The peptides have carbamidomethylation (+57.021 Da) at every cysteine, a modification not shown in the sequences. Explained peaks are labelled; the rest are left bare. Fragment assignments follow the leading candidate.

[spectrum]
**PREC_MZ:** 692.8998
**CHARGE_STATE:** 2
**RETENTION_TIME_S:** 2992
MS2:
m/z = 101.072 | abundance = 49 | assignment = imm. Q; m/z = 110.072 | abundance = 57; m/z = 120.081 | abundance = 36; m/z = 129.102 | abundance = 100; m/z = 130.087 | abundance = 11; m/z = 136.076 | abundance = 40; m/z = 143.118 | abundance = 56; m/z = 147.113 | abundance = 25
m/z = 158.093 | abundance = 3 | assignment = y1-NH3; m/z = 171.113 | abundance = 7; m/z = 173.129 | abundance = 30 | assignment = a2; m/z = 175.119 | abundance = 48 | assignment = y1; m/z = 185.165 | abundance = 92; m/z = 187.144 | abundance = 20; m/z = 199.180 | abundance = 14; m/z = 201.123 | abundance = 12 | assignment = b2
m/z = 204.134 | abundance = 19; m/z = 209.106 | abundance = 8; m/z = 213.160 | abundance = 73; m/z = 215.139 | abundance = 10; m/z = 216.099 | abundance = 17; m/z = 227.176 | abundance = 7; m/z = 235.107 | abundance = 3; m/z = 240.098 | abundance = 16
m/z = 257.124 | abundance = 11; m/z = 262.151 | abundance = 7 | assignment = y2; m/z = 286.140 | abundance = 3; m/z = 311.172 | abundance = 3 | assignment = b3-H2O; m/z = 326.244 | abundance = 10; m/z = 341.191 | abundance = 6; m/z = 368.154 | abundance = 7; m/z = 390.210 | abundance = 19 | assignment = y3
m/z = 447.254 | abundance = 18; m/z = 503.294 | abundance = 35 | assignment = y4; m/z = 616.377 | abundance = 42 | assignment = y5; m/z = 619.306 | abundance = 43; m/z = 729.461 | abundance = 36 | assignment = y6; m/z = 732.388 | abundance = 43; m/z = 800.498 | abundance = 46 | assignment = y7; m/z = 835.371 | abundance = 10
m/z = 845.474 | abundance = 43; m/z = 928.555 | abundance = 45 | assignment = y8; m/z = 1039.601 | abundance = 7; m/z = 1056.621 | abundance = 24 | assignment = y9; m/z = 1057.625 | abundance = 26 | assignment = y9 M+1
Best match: ISQQQALLLQSR (prob. 0.99)
Mods: none
Precursor mass error: +1.2 ppm
Share of listed intensity explained: 34%
Backbone bonds with an ion: 10 of 11
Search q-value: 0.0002
Protein match: Syntaxin-21 (SYP21, Q39233)
Protein positions: 160-171
Taxon: Arabidopsis thaliana
Stretches of unproven order: I1-S2

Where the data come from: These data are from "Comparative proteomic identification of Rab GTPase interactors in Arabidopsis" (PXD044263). The analysed material came from Arabidopsis thaliana. Sample conditions: strain: Col-0; material: roots; treatment: naphthyl acetic acid; dose: 5 µM; time: 3 days after treatment (17 days growth); medium: 0.3x Murashige and Skoog, 1% sucrose, liquid; extract: anti-GFP co-immunoprecipitation of crosslinked microsomes. Enzyme: trypsin. Mass spectrometer used: Q Exactive.